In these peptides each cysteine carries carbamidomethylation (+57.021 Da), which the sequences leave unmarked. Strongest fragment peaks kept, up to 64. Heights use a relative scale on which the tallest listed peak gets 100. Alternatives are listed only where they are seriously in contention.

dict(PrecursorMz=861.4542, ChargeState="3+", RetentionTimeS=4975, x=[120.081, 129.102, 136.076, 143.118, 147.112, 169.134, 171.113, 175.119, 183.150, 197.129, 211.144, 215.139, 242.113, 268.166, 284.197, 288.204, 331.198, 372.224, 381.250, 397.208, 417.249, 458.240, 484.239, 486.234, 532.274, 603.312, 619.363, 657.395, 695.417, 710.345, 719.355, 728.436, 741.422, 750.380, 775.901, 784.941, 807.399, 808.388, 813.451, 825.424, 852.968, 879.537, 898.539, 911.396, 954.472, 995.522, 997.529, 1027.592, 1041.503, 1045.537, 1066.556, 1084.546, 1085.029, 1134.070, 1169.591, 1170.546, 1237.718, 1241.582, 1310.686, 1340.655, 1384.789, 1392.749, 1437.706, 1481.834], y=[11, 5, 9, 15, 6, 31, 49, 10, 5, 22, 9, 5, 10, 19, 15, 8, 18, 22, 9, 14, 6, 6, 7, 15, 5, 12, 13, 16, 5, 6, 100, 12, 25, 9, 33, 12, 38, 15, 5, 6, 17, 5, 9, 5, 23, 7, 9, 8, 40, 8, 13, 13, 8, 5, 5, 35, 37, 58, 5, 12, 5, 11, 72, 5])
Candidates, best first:
#1 RIQEIIEDLEAQVTVECAIPQK, 0.60
Identified fragments: y1-H2O at 129.102, y1 at 147.112, y3 at 372.224, b8 at 997.529, y9 at 1045.537, y19-NH3++ at 1084.546, b11 at 1310.686

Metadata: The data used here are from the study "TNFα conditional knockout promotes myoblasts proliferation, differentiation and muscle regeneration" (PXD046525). The sample material stems from Mus musculus. Recorded for this sample: material: primary myoblasts; genotype: floxed control (Tnf flox); time: 2 days differentiation; extract: nuclear protein fraction. Enzymatic digestion was performed using trypsin. Peptides were fragmented with HCD and the spectra were recorded on Orbitrap Exploris 480.